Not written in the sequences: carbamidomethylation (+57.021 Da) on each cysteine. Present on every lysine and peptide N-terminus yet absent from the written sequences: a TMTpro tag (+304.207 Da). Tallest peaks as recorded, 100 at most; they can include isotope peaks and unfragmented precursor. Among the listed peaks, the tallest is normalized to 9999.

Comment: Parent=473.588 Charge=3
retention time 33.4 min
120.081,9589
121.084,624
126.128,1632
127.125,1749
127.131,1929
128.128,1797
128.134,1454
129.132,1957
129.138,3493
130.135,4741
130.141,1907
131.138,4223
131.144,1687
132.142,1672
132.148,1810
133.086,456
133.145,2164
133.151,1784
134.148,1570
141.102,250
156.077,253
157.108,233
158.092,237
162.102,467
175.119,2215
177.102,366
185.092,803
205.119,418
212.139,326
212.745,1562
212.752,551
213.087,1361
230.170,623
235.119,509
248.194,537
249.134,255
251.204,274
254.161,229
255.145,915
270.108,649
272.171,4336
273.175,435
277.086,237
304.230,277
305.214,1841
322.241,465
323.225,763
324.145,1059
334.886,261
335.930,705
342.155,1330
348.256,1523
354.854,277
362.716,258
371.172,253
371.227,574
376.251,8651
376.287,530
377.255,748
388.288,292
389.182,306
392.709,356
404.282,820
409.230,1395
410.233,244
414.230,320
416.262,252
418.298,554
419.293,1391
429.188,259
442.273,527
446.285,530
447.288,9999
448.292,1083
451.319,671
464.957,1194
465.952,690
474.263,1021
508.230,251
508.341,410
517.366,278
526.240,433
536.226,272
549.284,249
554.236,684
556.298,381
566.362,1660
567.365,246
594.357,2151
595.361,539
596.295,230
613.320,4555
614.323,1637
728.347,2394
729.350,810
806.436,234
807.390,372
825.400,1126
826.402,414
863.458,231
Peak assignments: 120.081 imm F; 121.084 imm F iso1; 126.128 tag reporter; 127.125 tag reporter; 127.131 tag reporter; 128.128 tag reporter; 128.134 tag reporter; 129.132 tag reporter; 129.138 tag reporter; 130.135 tag reporter; 130.141 tag reporter; 131.138 tag reporter; 131.144 tag reporter; 132.142 tag reporter; 132.148 tag reporter; 133.145 tag reporter; 133.151 tag reporter; 134.148 tag reporter; 157.108 y1-H2O; 158.092 y1-NH3; 175.119 y1; 185.092 int. PD-CO; 205.119 y3^2; 213.087 int. PD; 235.119 int. HP; 254.161 y2-H2O; 255.145 y2-NH3; 270.108 int. PDG; 272.171 y2; 273.175 y2 iso1; 305.214 tag ion; 342.155 int. GFH; 348.256 a1; 376.251 b1; 377.255 b1 iso1; 409.230 y3; 410.233 y3 iso1; 419.293 a2; 447.288 b2; 448.292 b2 iso1; 554.236 int. PDGFH; 556.298 y4; 566.362 a3; 567.365 a3 iso1; 594.357 b3; 595.361 b3 iso1; 596.295 y5-NH3; 613.320 y5; 614.323 y5 iso1; 728.347 y6; 729.350 y6 iso1; 806.436 b5; 807.390 y7-H2O; 825.400 y7; 826.402 y7 iso1; 863.458 b6
Top candidate: AAFPDGFHPR
Estimated confidence: 0.99
Competing matches: none
PTMs: only the fixed ones | Formula: C60[13C]7H96N16[15N]2O16 | Monoisotopic mass: 1417.7427 Da | Matched intensity: 83% | Backbone bonds with an ion: 9 of 9 | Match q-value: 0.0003 | From protein: Hormone-sensitive lipase (Lipe, P15304) | Position in protein: 948-957 | Precursor neutral mass: 1417.742 Da

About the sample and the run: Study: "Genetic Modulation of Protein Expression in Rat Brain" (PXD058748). Sample organism: Rattus norvegicus. Experimental condition: material: whole brain. The digesting enzyme was trypsin. MS instrument: Orbitrap Fusion | fragmentation: HCD.